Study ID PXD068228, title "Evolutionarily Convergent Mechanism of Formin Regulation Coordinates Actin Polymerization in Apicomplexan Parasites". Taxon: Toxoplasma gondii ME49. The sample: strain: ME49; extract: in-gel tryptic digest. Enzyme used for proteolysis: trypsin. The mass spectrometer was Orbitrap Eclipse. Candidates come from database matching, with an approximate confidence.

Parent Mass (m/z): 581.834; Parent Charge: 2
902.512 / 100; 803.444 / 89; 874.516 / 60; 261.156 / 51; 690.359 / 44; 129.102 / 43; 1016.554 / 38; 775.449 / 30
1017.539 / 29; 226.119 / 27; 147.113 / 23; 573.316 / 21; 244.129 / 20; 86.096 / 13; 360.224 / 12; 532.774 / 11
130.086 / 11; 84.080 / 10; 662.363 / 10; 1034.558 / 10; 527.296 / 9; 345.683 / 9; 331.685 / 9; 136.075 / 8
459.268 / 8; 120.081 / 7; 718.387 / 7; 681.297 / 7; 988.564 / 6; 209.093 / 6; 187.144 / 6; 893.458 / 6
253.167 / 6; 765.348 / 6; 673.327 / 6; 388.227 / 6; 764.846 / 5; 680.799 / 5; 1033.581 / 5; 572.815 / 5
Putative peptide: LREQYLVNK
Chance of being right: 99%
Intensity explained: 79%; Cleavages seen: 5 of 8; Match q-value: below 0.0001; Source protein: Transmembrane protein (TGME49_290030, A0A125YIW7); Residues: 177-185; Observed mass: 1161.653 Da
Fragment ions: y1 = 147.113 | y2 = 261.156 | y3 = 360.224 | b4 = 527.296 | b5 = 690.359 | b5^2 = 345.683 | b6 = 803.444 | b7 = 902.512 | b8 = 1016.554 | y1-H2O = 129.102 | y1-NH3 = 130.086 | y2-NH3 = 244.129 | b2-NH3 = 253.167 | b5-NH3 = 673.327 | a5 = 662.363 | a6 = 775.449 | a7 = 874.516 | a8 = 988.564 | precursor-NH3^2 = 573.316 | K-NH3 immonium = 84.080 | L/I immonium = 86.096 | Y immonium = 136.075